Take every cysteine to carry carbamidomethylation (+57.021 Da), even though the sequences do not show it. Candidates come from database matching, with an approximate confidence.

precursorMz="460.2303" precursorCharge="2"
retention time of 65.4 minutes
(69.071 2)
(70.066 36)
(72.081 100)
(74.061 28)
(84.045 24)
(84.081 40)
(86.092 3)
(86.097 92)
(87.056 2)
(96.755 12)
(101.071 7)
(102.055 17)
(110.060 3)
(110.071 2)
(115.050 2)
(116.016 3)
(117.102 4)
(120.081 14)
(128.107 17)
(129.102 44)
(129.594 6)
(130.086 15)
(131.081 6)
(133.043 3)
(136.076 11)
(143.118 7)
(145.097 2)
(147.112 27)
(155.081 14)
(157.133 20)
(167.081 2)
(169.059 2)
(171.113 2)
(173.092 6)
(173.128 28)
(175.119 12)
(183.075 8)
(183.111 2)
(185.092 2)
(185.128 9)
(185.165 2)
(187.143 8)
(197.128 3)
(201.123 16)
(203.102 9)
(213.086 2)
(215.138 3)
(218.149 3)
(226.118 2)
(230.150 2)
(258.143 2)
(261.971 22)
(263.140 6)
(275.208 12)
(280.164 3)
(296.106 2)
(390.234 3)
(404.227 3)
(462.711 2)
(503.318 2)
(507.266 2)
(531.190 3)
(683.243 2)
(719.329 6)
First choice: VTGEEWAK
Confidence: strong
Competing matches: none found
PTMs: none; Chemical formula: C41H62N10O14; Matched intensity: 47%; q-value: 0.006; Order not shown by the fragments: V1-T2
Marked peaks: 72.081 -> immonium V, 74.061 -> immonium T, 84.045 -> immonium E-H2O, 84.081 -> immonium K-NH3, 102.055 -> immonium E, 129.102 -> y1-H2O+, 130.086 -> y1-NH3+, 147.112 -> y1+, 173.128 -> a2+, 183.111 -> b2-H2O+, 201.123 -> b2+, 218.149 -> y2+, 230.150 -> a3+, 258.143 -> b3+, 404.227 -> y3+, 719.329 -> y6+

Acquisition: In terms of species, the sample is from Trichoplax sp. H2. Recorded for this sample: material: whole animals. Enzymatic digestion was performed using trypsin. Instrument: Q Exactive, HCD.